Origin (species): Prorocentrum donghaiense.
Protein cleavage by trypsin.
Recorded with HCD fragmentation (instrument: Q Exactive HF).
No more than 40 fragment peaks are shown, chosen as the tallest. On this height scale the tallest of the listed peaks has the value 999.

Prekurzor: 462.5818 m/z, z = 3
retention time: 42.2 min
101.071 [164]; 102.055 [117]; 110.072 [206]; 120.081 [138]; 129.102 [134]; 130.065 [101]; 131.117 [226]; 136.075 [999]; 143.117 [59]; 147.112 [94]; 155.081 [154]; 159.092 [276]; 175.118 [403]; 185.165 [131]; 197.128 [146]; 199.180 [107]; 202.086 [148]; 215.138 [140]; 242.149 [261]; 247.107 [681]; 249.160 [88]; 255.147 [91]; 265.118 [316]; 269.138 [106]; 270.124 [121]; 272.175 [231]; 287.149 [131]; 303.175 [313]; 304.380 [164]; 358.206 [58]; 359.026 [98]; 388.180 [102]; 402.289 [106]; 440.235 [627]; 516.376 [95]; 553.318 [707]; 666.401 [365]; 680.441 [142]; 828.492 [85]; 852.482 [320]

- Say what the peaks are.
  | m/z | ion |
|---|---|
| 175.118 | y1 +R |
| 303.175 | y2 +Q |
| 440.235 | y3 +H |
| 553.318 | y4 +L |
| 666.401 | y5 +L |
| 852.482 | y6 +W |
| 102.055 | a1 |
| 265.118 | a2 |
| 242.149 | internal LQ |
| 101.071 | imm(Q) |
| 110.072 | imm(H) |
| 136.075 | imm(Y) |
| 159.092 | imm(W) |

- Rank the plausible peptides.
  EYLQWLLHQR
Assignment confidence: 99%

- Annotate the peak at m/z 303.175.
  The peak at m/z 303.175 is the ion y2, which here means the last 2 residues (QR), charge 1+.

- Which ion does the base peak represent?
  The signal at m/z 136.075 is annotated imm(Y): the immonium ion of tyrosine.

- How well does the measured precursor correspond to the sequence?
  The calculated value is m/z 462.5823, and the resulting error is -1.2 ppm.

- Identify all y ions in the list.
  y1, y2, y3, y4, y5 and y6.